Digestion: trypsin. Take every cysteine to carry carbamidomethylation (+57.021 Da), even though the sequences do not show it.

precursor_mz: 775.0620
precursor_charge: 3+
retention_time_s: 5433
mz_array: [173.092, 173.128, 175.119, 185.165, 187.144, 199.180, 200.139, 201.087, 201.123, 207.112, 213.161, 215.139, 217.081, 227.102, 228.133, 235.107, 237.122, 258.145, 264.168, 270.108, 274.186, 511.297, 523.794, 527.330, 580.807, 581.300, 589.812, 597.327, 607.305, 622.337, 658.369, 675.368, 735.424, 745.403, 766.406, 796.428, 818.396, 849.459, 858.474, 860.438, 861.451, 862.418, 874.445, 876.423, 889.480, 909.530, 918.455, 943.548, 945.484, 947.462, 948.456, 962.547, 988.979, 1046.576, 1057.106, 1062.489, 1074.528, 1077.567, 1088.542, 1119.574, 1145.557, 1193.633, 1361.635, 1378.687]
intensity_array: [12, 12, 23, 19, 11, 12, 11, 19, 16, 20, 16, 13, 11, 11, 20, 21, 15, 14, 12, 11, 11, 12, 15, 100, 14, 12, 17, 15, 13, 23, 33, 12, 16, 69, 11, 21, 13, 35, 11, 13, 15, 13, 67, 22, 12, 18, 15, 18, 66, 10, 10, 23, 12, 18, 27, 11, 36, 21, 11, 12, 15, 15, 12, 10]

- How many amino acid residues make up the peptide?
  Number of residues: 22.

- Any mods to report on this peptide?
  No modifications to list.

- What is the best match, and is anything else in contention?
  VSHANILNIDTAEAESMPGVVR, near certain

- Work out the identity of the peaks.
  175.12 -> y1, 274.19 -> y2, 527.33 -> y5, 264.17 -> y5^2, 658.37 -> y6, 745.40 -> y7, 874.45 -> y8, 945.48 -> y9, 1074.53 -> y10, 1145.56 -> y11, 1361.64 -> y13, 622.34 -> b6, 735.42 -> b7, 849.46 -> b8, 962.55 -> b9, 1077.57 -> b10, 589.81 -> b11^2, 1378.69 -> b13, 947.46 -> b18^2, 580.81 -> b11-H2O^2, 581.30 -> b11-NH3^2, 173.09 -> internal-TA, 200.14 -> internal-NI-CO, 201.09 -> internal-AE, 217.08 -> internal-DT, 228.13 -> internal-NI

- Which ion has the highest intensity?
  The ion observed at m/z 527.330 is y5. It represents the last 5 residues (PGVVR), charge 1+.